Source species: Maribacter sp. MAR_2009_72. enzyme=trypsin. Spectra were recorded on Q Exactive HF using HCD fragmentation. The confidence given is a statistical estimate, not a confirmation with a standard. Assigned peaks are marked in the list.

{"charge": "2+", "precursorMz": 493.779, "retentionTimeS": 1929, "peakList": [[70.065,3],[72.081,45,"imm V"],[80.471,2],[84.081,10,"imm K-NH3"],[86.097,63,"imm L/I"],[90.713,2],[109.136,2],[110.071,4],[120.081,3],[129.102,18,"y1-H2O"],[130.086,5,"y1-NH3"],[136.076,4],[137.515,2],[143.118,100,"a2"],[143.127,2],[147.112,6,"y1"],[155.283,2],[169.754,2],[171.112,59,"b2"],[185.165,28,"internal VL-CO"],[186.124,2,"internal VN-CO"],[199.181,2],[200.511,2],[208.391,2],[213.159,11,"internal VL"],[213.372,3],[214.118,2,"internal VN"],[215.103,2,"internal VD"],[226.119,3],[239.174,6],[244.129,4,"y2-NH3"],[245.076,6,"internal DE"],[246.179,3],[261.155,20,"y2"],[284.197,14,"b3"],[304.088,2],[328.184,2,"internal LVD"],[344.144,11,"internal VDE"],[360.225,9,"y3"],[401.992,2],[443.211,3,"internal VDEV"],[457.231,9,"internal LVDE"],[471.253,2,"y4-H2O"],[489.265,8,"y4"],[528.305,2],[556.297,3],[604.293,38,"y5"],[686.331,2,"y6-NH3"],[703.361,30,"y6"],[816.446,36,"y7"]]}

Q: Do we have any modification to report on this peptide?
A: No.

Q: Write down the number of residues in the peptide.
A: Length: 9 residues.

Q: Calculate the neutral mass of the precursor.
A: 985.543 Da, i.e. (m/z − 1.00728) × 2.

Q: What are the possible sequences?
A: AVLVDEVNK
Match confidence: high
Alternatives: none

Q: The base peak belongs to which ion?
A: The signal at m/z 143.118 is annotated a2: the first 2 residues (AV), charge 1+, minus CO.